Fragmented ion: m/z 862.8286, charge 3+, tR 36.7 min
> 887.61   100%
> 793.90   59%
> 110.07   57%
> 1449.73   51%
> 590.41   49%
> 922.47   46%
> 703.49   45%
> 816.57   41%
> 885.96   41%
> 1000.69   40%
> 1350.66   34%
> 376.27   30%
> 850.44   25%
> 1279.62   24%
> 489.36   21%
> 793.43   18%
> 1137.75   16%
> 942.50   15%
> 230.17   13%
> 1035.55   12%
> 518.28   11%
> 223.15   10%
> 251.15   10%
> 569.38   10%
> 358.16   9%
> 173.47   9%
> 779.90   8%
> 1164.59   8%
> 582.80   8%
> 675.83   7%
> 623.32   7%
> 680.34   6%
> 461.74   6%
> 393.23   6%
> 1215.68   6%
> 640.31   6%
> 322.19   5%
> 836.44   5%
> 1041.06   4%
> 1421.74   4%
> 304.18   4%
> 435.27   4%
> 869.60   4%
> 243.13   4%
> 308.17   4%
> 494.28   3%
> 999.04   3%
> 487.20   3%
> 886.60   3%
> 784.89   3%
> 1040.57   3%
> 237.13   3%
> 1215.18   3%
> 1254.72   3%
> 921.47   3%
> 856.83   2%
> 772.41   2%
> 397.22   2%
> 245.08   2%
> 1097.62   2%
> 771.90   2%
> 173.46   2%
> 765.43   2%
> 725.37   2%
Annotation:
m/z 376.27: y1
m/z 489.36: y2
m/z 590.41: y3
m/z 703.49: y4
m/z 816.57: y5
m/z 887.61: y6
m/z 1000.69: y7
m/z 1137.75: y8
m/z 569.38: y8++
m/z 393.23: b1
m/z 494.28: b2
m/z 623.32: b3
m/z 680.34: b4
m/z 793.43: b5
m/z 922.47: b6
m/z 1035.55: b7
m/z 1164.59: b8
m/z 1279.62: b9
m/z 1350.66: b10
m/z 1449.73: b11
m/z 793.90: b12++
m/z 850.44: b13++
m/z 885.96: b14++
m/z 942.50: b15++
m/z 999.04: b16++
m/z 869.60: y6-H2O
m/z 784.89: b12-H2O++
m/z 1040.57: b17-H2O++
m/z 765.43: a5
m/z 1421.74: a11
m/z 856.83: parent-H2O+++
m/z 223.15: internal HI-CO
m/z 237.13: internal VH
m/z 243.13: internal LE
m/z 245.08: internal ED
m/z 251.15: internal HI
m/z 308.17: internal AVH
m/z 322.19: internal HIA
m/z 358.16: internal LED
m/z 435.27: internal HIAL
m/z 487.20: internal ELED
m/z 110.07: H immonium
m/z 230.17: tag ion
m/z 1041.06: b17-H2O++ isotope
Peptide call: (+229.16)-YTEGLELEDAVHIALLTLK(+229.16) (prob. 0.99)
PTMs: a TMT 6/10/11-plex tag on the N-terminus and a TMT 6/10/11-plex tag on K19
Elemental formula: C113[13C]8H198N24[15N]2O35
Monoisotopic mass: 2585.4722 Da
Explained intensity: 90%
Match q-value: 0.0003
Neutral mass: 2585.464 Da
Order taken from the database: none

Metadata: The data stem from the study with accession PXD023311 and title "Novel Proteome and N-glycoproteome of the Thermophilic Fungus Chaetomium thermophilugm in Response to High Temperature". This one is from Thermochaetoides thermophila. Conditions of this sample: strain: CGMCC 3.17990; material: mycelium; medium: CCM medium; time: 3 days growth; temperature: 30, 50 and 55 °C mixed in one TMT set; fraction: 6. The digest was prepared with trypsin. Fragmentation by HCD; spectra measured on Q Exactive Plus.